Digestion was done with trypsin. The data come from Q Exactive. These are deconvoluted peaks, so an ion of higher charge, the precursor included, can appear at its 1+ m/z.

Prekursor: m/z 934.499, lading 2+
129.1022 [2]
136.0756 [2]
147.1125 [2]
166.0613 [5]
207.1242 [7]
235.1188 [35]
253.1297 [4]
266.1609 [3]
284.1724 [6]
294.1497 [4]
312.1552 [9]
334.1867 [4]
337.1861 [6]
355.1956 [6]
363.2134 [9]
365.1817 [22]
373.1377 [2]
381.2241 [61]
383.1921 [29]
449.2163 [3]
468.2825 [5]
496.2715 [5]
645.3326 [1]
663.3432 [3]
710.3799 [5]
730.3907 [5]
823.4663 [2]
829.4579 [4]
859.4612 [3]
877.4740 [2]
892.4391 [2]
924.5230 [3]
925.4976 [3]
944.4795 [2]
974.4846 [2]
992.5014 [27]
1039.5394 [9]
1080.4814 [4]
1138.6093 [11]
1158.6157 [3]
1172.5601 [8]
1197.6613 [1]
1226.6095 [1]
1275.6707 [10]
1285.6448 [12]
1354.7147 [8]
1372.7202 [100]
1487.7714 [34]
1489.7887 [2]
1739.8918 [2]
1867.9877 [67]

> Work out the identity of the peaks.
y1 at 147.1125; y2 at 284.1724; y3 at 381.2241; y6 at 710.3799; y7 at 823.4663; y8 at 924.5230; y9 at 1039.5394; y10 at 1138.6093; y11 at 1275.6707; b3 at 312.1552; b4 at 383.1921; b5 at 496.2715; b7 at 730.3907; b8 at 829.4579; b9 at 944.4795; b11 at 1158.6157; b14 at 1487.7714; y1-H2O at 129.1022; y2-H2O at 266.1609; y3-H2O at 363.2134; b4-H2O at 365.1817; a4 at 355.1956; a5 at 468.2825; precursor-H2O++ at 925.4976; precursor at 1867.9877; int. PH-CO at 207.1242; int. PH at 235.1188; int. PHV at 334.1867; int. PHVD at 449.2163; int. PHVDTI at 663.3432

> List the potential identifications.
1. [Gln->pyro-Glu]-QLSAIPHVDTITIDPHK 0.99

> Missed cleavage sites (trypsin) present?
It has none.